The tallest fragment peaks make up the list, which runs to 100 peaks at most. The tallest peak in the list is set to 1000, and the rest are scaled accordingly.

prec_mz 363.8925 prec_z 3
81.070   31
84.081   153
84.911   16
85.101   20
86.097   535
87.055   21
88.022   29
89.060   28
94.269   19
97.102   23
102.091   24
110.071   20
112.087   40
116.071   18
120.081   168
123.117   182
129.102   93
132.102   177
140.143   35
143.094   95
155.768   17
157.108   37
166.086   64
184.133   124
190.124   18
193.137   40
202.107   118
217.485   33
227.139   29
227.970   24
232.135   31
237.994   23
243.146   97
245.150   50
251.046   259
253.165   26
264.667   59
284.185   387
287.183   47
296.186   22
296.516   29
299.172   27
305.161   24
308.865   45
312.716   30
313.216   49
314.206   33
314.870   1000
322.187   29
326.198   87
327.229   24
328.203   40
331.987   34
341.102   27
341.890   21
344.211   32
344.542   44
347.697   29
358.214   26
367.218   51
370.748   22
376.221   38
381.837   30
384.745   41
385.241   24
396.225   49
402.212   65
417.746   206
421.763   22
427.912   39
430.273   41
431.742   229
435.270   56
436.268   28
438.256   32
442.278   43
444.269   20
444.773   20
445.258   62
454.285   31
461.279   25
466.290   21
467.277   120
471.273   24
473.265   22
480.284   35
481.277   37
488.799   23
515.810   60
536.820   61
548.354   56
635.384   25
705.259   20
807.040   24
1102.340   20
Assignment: RRAASLLRF (prob. 99%)
Modified residues: none
Theoretical neutral mass: 1088.6567 Da
Precursor mass error: -0.9 ppm
Share of listed intensity explained: 20%
Protein's organism: Homo sapiens
Precursor neutral mass: 1088.656 Da
Interpreted peaks: 86.10 (imm(L/I)), 112.09 (imm(R-NH3)), 120.08 (imm(F)), 157.11 (b2++), 166.09 (y1+), 296.19 (b2-NH3+), 305.16 (y2-NH3+), 314.21 (internal SLL), 322.19 (y2+), 328.20 (b6++), 358.21 (prec-NH3+++), 367.22 (b3-NH3+), 384.75 (b7++), 385.24 (internal ASLL), 435.27 (y3+), 438.26 (b4-NH3+), 454.29 (b8-NH3++), 548.35 (y4+), 635.38 (y5+)

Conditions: The sample material stems from Homo sapiens. Sample details: material: kidney tumour tissue; clinical group: renal cell carcinoma; extract: HLA class I immunopeptides (W6/32 immunoprecipitation); fraction: 4. A protease was not used on the sample before the peptides were measured. The data come from Q Exactive HF.